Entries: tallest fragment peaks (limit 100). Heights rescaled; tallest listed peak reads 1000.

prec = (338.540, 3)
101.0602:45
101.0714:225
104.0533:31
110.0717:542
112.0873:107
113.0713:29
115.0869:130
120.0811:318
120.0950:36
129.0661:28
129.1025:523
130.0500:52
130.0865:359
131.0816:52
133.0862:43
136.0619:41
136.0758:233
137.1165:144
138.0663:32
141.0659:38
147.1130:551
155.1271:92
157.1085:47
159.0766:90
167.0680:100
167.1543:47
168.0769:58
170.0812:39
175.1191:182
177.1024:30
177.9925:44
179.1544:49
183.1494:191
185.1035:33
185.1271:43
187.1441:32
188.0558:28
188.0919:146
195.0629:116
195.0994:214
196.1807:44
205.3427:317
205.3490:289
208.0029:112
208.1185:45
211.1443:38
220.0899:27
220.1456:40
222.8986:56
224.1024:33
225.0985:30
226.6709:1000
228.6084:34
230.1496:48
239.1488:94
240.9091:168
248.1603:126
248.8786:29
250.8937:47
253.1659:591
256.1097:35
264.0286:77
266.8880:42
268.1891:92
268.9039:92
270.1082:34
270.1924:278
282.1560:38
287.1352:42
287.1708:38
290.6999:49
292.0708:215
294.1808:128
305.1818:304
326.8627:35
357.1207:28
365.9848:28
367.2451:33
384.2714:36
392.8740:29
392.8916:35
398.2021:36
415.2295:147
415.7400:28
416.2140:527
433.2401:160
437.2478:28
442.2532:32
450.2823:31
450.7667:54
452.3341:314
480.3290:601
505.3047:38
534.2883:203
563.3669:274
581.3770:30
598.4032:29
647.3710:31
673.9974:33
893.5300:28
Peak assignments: 147.11 -> y1; 248.16 -> y2; 305.18 -> y3; 433.24 -> y4; 534.29 -> y5; 647.37 -> y6; 450.77 -> y8^2; 270.19 -> b2; 367.25 -> b3; 480.33 -> b4; 581.38 -> b5; 129.10 -> y1-18; 130.09 -> y1-17; 230.15 -> y2-18; 287.17 -> y3-18; 415.23 -> y4-18; 416.21 -> y4-17; 208.12 -> y4-18^2; 442.25 -> y8-17^2; 253.17 -> b2-17; 175.12 -> b3-18^2; 563.37 -> b5-18; 452.33 -> a4; 287.14 -> internal TQG; 101.07 -> immonium Q; 112.09 -> immonium R-17
Putative IDs: {"IRPLTQGTK": "90%"}
PTMs: none | Calculated mass: 1012.6029 Da | Matched intensity: 46% | Source protein: R3H and coiled-coil domain-containing protein 1 (R3HCC1, Q9Y3T6) | Residues: 379-387 | Organism: Homo sapiens | Precursor neutral mass: 1012.598 Da | Residues the ladder does not order: none

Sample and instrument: Source organism: Homo sapiens. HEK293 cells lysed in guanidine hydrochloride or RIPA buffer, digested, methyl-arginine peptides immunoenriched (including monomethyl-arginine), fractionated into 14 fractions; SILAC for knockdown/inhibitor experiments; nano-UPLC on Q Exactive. Peptides were generated by digestion with trypsin. Acquired with HCD fragmentation.